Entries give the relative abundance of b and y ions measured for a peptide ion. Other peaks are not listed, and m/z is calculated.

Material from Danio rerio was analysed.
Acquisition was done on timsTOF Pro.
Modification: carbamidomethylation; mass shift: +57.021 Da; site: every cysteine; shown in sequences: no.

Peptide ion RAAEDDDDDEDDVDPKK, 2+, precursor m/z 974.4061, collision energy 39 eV
BEGIN PEAKS
372.261  100 (y(3))
487.287  17 (y(4))
543.252  65 (b(5))
586.356  43 (y(5))
658.279  54 (b(6))
701.383  37 (y(6))
773.306  51 (b(7))
816.410  17 (y(7))
945.452  46 (y(8))
1003.360  31 (b(9))
1175.506  14 (y(10))
1362.456  82 (b(12))
1576.552  14 (b(14))
END PEAKS

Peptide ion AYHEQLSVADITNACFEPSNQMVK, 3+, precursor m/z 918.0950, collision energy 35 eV
BEGIN PEAKS
372.167  10 (b(3))
377.222  9 (y(3))
402.208  88 (y(7)^2)
415.196  56 (b(7)^2)
464.730  75 (b(8)^2)
466.729  48 (y(8)^2)
505.280  61 (y(4))
540.263  45 (y(9)^2)
557.762  51 (b(10)^2)
614.304  52 (b(11)^2)
619.323  39 (y(5))
620.278  58 (y(10)^2)
629.268  9 (b(5))
655.797  54 (y(11)^2)
664.828  50 (b(12)^2)
706.355  38 (y(6))
712.818  53 (y(12)^2)
721.849  11 (b(13)^2)
742.352  42 (b(6))
757.368  73 (b(14)^2)
763.342  99 (y(13)^2)
803.408  100 (y(7))
829.384  44 (b(7))
837.383  78 (b(15)^2)
877.398  41 (y(15)^2)
910.917  44 (b(16)^2)
928.452  39 (b(8))
932.451  35 (y(8))
962.451  32 (y(17)^2)
975.439  42 (b(17)^2)
999.489  17 (b(9))
1023.965  13 (b(18)^2)
1062.509  12 (y(19)^2)
1079.519  23 (y(9))
1114.516  47 (b(10))
1124.502  28 (b(20)^2)
1126.538  42 (y(20)^2)
1188.532  26 (b(21)^2)
1227.600  9 (b(11))
1239.550  31 (y(10))
1254.052  9 (b(22)^2)
1303.586  25 (b(23)^2)
1328.648  11 (b(12))
1442.691  8 (b(13))
1525.677  12 (y(13))
END PEAKS

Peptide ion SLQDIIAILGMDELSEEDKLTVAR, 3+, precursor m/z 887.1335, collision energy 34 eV
BEGIN PEAKS
444.209  20 (b(4))
530.785  10 (y(9)^2)
557.293  32 (b(5))
574.301  100 (y(10)^2)
670.377  29 (b(6))
741.414  40 (b(7))
818.398  38 (y(14)^2)
846.909  57 (y(15)^2)
854.498  52 (b(8))
903.451  33 (y(16)^2)
931.521  10 (y(8))
959.993  11 (y(17)^2)
967.582  15 (b(9))
995.512  41 (y(18)^2)
1052.054  39 (y(19)^2)
1108.596  34 (y(20)^2)
1166.109  10 (y(21)^2)
END PEAKS

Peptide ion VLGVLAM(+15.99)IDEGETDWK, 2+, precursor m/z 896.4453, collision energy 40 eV
BEGIN PEAKS
270.181  85 (b(3))
369.250  54 (b(4))
482.334  80 (b(5))
549.267  24 (y(4))
553.371  85 (b(6))
678.309  63 (y(5))
700.406  24 (b(7))
735.331  54 (y(6))
813.490  46 (b(8))
864.373  29 (y(7))
979.400  100 (y(8))
1239.520  27 (y(10))
1310.557  80 (y(11))
1423.641  24 (y(12))
END PEAKS

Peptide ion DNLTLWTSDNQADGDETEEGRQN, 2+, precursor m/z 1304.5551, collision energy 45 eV
BEGIN PEAKS
230.077  57 (b(2))
261.119  29 (y(2))
343.161  48 (b(3))
417.220  27 (y(3))
444.209  44 (b(4))
474.242  100 (y(4))
557.293  74 (b(5))
603.284  86 (y(5))
732.327  48 (y(6))
743.372  84 (b(6))
833.375  30 (y(7))
844.420  45 (b(7))
931.452  56 (b(8))
962.417  39 (y(8))
1046.479  57 (b(9))
1077.444  12 (y(9))
1134.466  57 (y(10))
1160.522  14 (b(10))
1249.493  49 (y(11))
1288.580  36 (b(11))
1320.530  53 (y(12))
1474.645  12 (b(13))
END PEAKS

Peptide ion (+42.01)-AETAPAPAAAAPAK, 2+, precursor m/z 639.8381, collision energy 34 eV
BEGIN PEAKS
243.098  24 (b(2))
315.203  34 (y(3))
344.145  38 (b(3))
386.240  16 (y(4))
415.182  15 (b(4))
457.277  16 (y(5))
528.314  17 (y(6))
583.272  8 (b(6))
599.351  31 (y(7))
696.404  47 (y(8))
767.441  12 (y(9))
864.494  100 (y(10))
935.531  9 (y(11))
1036.579  4 (y(12))
END PEAKS

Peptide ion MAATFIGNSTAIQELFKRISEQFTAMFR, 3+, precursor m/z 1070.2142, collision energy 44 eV
BEGIN PEAKS
274.122  49 (b(3))
375.170  69 (b(4))
522.238  59 (b(5))
524.265  13 (y(4))
635.322  100 (b(6))
692.344  64 (b(7))
693.353  13 (y(11)^2)
806.387  63 (b(8))
830.935  53 (y(13)^2)
887.477  53 (y(14)^2)
951.998  13 (y(15)^2)
994.466  19 (b(10))
1016.028  33 (y(16)^2)
1065.503  16 (b(11))
1072.570  27 (y(17)^2)
1090.580  14 (b(20)^2)
1108.088  14 (y(18)^2)
1158.612  29 (y(19)^2)
1202.128  41 (y(20)^2)
1259.150  81 (y(21)^2)
1287.660  50 (y(22)^2)
1344.202  30 (y(23)^2)
1417.737  43 (y(24)^2)
END PEAKS

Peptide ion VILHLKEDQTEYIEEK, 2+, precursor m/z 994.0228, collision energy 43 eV
BEGIN PEAKS
405.198  64 (y(3))
463.303  100 (b(4))
576.387  60 (b(5))
704.482  74 (b(6))
810.388  18 (y(6))
1076.610  28 (b(9))
END PEAKS

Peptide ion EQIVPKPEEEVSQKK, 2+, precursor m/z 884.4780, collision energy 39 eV
BEGIN PEAKS
258.108  50 (b(2))
275.208  27 (y(2))
371.193  100 (b(3))
470.261  27 (b(4))
490.298  69 (y(4))
567.314  12 (b(5))
589.367  11 (y(5))
718.409  33 (y(6))
1073.547  9 (y(9))
1298.695  20 (y(11))
END PEAKS

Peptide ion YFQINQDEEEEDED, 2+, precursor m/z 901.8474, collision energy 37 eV
BEGIN PEAKS
263.087  30 (y(2))
311.139  19 (b(2))
378.114  40 (y(3))
439.198  100 (b(3))
507.157  25 (y(4))
552.282  53 (b(4))
636.200  99 (y(5))
666.325  31 (b(5))
765.242  41 (y(6))
794.383  64 (b(6))
894.285  16 (y(7))
909.410  26 (b(7))
1009.312  16 (y(8))
1038.453  24 (b(8))
1137.370  21 (y(9))
1167.495  16 (b(9))
1251.413  49 (y(10))
1296.538  18 (b(10))
1425.580  18 (b(11))
END PEAKS

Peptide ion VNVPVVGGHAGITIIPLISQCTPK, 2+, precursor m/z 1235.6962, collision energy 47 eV
BEGIN PEAKS
313.187  27 (b(3))
345.213  100 (y(3))
410.240  19 (b(4))
505.244  90 (y(4))
509.308  14 (b(5))
608.377  16 (b(6))
633.302  68 (y(5))
665.398  29 (b(7))
720.334  56 (y(6))
722.420  84 (b(8))
833.419  52 (y(7))
859.478  35 (b(9))
930.516  35 (b(10))
1043.555  78 (y(9))
1100.621  19 (b(12))
1156.639  16 (y(10))
1370.771  14 (y(12))
END PEAKS